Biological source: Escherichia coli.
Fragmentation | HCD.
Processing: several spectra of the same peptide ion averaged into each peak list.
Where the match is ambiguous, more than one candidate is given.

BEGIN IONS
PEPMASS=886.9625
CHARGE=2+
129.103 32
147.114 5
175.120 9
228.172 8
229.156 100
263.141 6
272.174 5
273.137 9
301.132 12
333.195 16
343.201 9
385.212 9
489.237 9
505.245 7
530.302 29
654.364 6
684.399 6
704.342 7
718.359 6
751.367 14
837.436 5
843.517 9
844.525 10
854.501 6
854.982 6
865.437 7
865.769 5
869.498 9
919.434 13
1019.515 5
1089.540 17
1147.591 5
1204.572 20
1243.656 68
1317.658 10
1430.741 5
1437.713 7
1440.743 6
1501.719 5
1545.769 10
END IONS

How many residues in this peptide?
Its length is 16 residues.

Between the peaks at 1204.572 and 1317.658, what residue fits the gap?
For a gap of 113.086, the match is leucine or isoleucine (L/I), with residue mass 113.084.

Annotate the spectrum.
y1-H2O: 129.103
y1: 147.114
b2: 228.172
y2: 333.195
b3: 343.201
y4: 505.245
b6: 684.399
y6: 704.342
y15++: 837.436
b8: 854.501
y8: 919.434
y10: 1089.540
y11: 1204.572
y12: 1317.658
y13: 1430.741
b14: 1440.743
y14: 1545.769

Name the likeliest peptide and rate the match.
VKDLLDGLSQAQGDWK
Certainty: confident, 99%

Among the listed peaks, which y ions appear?
y1, y2, y4, y6, y8, y10, y11, y12, y13, y14 and y15.

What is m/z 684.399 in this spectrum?
The peak at m/z 684.399 is b6: the first 6 residues (VKDLLD), charge 1+.

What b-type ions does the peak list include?
b2, b3, b6, b8 and b14.